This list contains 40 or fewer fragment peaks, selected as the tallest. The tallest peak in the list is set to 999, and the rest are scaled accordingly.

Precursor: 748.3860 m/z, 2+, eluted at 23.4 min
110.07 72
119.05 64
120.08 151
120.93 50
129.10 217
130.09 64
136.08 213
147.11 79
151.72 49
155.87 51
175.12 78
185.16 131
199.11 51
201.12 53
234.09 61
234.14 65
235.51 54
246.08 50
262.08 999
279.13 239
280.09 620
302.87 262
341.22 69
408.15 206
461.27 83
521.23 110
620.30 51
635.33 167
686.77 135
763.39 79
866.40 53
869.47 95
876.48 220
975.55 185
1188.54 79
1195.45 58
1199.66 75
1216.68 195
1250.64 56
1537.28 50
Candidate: EQQIVIQSSGGLSK + a sodium ion in place of a proton (+21.982 Da) (site open)
Estimated confidence: very likely, 90%
From protein: Stress-70 protein, mitochondrial (Hspa9, P38647)
Position in protein: 542-555
Measured neutral mass: 1494.757 Da
Ion assignments: 129.10 -> y1-H2O | 130.09 -> y1-NH3 | 147.11 -> y1 | 201.12 -> LS internal | 234.14 -> y2 | 262.08 -> b2-H2O | 280.09 -> b2 | 341.22 -> QIV internal | 408.15 -> b3 | 461.27 -> y5 | 521.23 -> b4 | 620.30 -> b5 | 635.33 -> y7 | 763.39 -> y8 | 876.48 -> y9 | 975.55 -> y10 | 1199.66 -> y12-NH3 | 1216.68 -> y12

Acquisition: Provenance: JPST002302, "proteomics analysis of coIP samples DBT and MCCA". Taxon: Mus musculus. Conditions of this sample: genotype: wild type; treatment: anti-DBT antibody pull-down. Proteolytic enzyme: trypsin. Data were collected with HCD fragmentation on Q Exactive.